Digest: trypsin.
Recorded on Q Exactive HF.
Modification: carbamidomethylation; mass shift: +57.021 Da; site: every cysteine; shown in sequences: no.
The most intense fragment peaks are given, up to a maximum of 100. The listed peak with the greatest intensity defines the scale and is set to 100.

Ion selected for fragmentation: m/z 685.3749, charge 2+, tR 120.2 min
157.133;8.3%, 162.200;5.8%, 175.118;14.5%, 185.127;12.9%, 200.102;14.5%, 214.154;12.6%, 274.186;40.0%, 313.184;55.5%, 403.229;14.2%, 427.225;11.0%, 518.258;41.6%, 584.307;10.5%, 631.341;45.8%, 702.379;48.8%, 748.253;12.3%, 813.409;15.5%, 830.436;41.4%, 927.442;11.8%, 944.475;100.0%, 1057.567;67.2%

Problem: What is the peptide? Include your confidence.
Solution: IAQLNQAIDEVR, 99%

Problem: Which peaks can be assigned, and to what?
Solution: 944.475 -> y8; 1057.567 -> y9; 313.184 -> b3; 702.379 -> y6; 631.341 -> y5; 518.258 -> y4; 830.436 -> y7; 274.186 -> y2; 813.409 -> y7-17; 175.118 -> y1; 200.102 -> internal-AQ; 403.229 -> y3; 185.127 -> b2; 927.442 -> y8-17; 584.307 -> y10-18^2; 157.133 -> a2

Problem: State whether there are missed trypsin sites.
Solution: The peptide contains none.

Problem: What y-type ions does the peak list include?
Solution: y1, y2, y3, y4, y5, y6, y7, y8 and y9.